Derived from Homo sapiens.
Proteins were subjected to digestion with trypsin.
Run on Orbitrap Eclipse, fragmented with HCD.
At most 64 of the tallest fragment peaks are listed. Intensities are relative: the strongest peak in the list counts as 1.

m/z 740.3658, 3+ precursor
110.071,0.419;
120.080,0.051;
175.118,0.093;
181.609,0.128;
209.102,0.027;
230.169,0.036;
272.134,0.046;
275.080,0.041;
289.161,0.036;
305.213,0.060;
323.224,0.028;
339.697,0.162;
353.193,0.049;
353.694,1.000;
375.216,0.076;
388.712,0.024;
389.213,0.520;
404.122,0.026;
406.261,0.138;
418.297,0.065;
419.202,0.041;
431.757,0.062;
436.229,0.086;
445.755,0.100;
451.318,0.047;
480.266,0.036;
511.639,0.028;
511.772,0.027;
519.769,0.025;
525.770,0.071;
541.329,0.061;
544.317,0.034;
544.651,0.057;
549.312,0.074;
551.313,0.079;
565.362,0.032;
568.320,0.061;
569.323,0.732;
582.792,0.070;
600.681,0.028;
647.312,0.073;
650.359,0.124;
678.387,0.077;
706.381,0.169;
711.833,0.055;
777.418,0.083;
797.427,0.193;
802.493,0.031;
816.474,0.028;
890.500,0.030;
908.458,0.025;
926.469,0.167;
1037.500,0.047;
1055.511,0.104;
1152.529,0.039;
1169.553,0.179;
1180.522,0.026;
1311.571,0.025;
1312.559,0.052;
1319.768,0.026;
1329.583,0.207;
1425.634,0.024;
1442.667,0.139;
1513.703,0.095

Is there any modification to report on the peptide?
Yes, specifically a TMTpro tag on the N-terminus and carbamidomethylation on C6.

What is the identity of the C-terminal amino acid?
The residue is arginine (R).

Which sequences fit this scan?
{"[TMTpro]-TYHALC[Carbamidomethyl]NEEFTIFNR": "99%"}

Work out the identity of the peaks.
110.071 immonium H, 120.080 immonium F, 175.118 y1+, 209.102 int. HA, 272.134 y2-NH3+, 275.080 int. C[Carbamidomethyl]N, 289.161 y2+, 305.213 cleaved tag, 353.694 b3++, 389.213 b4++, 404.122 int. C[Carbamidomethyl]NE, 406.261 b1+, 419.202 y3-NH3+, 436.229 y3+, 445.755 b5++, 525.770 b6++, 541.329 a2+, 549.312 y4+, 551.313 b2-H2O+, 569.323 b2+, 582.792 b7++, 647.312 b8++, 650.359 y5+, 678.387 a3+, 706.381 b3+, 711.833 b9++, 777.418 b4+, 797.427 y6+, 890.500 b5+, 908.458 y7-H2O+, 926.469 y7+, 1037.500 y8-H2O+, 1055.511 y8+, 1152.529 y9-NH3+, 1169.553 y9+, 1311.571 y10-H2O+, 1312.559 y10-NH3+, 1329.583 y10+, 1425.634 y11-NH3+, 1442.667 y11+, 1513.703 y12+

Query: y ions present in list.
y1, y2, y3, y4, y5, y6, y7, y8, y9, y10, y11 and y12.